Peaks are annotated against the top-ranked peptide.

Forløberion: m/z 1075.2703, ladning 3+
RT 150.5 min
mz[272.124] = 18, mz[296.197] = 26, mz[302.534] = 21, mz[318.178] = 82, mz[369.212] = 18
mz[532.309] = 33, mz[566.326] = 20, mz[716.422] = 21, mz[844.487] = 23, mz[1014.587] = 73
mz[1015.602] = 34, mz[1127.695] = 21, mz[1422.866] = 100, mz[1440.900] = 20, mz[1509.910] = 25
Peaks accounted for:
* 318.178 = y3 +NGK
* 532.309 = y5 +TI
* 716.422 = y7 +AL
* 844.487 = y8 +Q
* 1014.587 = y10 +GL
* 1127.695 = y11 +L
* 1422.866 = y14 +PVV
* 1509.910 = y15 +S
* 296.197 = int(PVV)
* 369.212 = int(PTVA)
Putative peptide: VSTTAIDPTVAAGAAQFLSPVVLGLQALTINGK (confidence 90%)
Theoretical neutral mass: 3222.7864 Da
Error: +0.8 ppm
Bond coverage: 8 of 32
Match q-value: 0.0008
Measured neutral mass: 3222.789 Da
Peptide ends: one end was not made by the enzyme
Residues the ladder does not order: V1-L18, P20-V22, G24-L25, A27-L28, T29-I30, N31-K33

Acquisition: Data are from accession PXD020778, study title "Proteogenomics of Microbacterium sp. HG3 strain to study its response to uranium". Sample: Microbacterium sp. Experimental condition: strain: HG3. The enzyme used for digestion was trypsin. For these measurements the instrument was Q Exactive HF.